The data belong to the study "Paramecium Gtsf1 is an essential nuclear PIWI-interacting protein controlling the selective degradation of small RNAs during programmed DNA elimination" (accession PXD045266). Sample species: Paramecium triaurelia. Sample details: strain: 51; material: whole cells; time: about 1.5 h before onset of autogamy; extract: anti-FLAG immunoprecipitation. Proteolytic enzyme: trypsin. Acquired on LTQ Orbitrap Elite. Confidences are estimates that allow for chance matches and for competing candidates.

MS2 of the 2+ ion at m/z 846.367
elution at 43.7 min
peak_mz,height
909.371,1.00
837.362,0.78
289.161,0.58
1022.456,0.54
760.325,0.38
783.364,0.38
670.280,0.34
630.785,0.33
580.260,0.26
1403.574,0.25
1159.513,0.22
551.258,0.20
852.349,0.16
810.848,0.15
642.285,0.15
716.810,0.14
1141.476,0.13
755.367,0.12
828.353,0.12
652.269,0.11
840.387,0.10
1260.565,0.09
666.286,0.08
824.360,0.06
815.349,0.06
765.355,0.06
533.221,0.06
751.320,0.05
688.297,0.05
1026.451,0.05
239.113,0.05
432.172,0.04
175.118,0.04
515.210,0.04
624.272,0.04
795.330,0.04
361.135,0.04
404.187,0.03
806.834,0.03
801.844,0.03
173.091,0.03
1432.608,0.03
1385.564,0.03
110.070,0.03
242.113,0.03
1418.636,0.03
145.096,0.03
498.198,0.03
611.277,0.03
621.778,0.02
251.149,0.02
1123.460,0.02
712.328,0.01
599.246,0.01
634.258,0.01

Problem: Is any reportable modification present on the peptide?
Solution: No modifications to list.

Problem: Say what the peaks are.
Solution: {"y1 +R": 175.118, "y2 +N": 289.161, "y3 +D": 404.187, "y4 +F": 551.258, "y5 +D": 666.286, "y6 +E": 795.330, "y7 +G": 852.349, "y8 +G": 909.371, "y9 +L": 1022.456, "y10 +H": 1159.513, "y10^2+": 580.260, "y11 +T": 1260.565, "y11^2+": 630.785, "y12^2+ +D": 688.297, "y13 +G": 1432.608, "y13^2+": 716.810, "y14^2+ +S": 760.325, "y15^2+ +T": 810.848, "b2 +AT": 173.091, "b5 +SGD": 432.172, "b6 +T": 533.221, "b7 +H": 670.280, "b8 +L": 783.364, "b9 +G": 840.387, "b11 +GE": 1026.451, "b12 +D": 1141.476, "b14 +FD": 1403.574, "y11-H2O^2+": 621.778, "y14-H2O^2+": 751.320, "y15-H2O^2+": 801.844, "b3-H2O": 242.113, "b6-H2O": 515.210, "b7-H2O": 652.269, "b8-H2O": 765.355, "b12-H2O": 1123.460, "b14-H2O": 1385.564, "a2": 145.096, "a7": 642.285, "a8": 755.367, "precursor-H2O^2+": 837.362, "internal TH": 239.113, "internal HL": 251.149, "internal TSGD": 361.135, "imm(H)": 110.070}

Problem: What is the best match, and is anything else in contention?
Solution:
  ATSGDTHLGGEDFDNR | 99%

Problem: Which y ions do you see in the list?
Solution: y1, y2, y3, y4, y5, y6, y7, y8, y9, y10, y11, y12, y13, y14 and y15.